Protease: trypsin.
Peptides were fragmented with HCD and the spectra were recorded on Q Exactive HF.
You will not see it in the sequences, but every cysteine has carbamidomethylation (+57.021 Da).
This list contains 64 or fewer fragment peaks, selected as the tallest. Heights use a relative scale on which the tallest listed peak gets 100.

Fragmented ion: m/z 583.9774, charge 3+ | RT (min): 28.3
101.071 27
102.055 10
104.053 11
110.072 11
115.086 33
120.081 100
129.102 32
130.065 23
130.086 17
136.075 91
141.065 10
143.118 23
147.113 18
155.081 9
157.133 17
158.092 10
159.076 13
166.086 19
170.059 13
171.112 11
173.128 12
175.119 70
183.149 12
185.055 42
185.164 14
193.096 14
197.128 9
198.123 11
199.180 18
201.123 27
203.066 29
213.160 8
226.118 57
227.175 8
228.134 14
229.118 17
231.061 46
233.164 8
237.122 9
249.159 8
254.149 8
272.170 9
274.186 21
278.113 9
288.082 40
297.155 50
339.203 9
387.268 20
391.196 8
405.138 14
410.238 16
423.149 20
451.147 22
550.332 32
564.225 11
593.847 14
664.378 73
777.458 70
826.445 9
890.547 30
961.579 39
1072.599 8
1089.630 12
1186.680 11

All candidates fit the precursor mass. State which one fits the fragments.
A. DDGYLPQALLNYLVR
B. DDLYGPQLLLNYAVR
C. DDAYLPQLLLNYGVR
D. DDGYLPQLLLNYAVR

Candidate A. Matched b and y ion counts: 15 for A, 8 for B, 3 for C and 10 for D.

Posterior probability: 99%
Peak identities: imm Y 136.075; y5 664.378; y6 777.458; y1 175.119; PQ internal 226.118; PQA internal 297.155; b2 231.061; b3 288.082; y8 961.579; y4 550.332; y7 890.547; a2 203.066; imm Q 101.071; b4 451.147; y2 274.186; a4 423.149; y3 387.268; LL-CO internal 199.180; LPQA internal 410.238; y10++ 593.847; LN internal 228.134; LV-CO internal 185.164; y9 1089.630; b5 564.225; y10 1186.680; PQ-CO internal 198.123; y1-NH3 158.092; NY internal 278.113; LPQ internal 339.203; LL internal 227.175; y9-NH3 1072.599; LNY internal 391.196; LV internal 213.160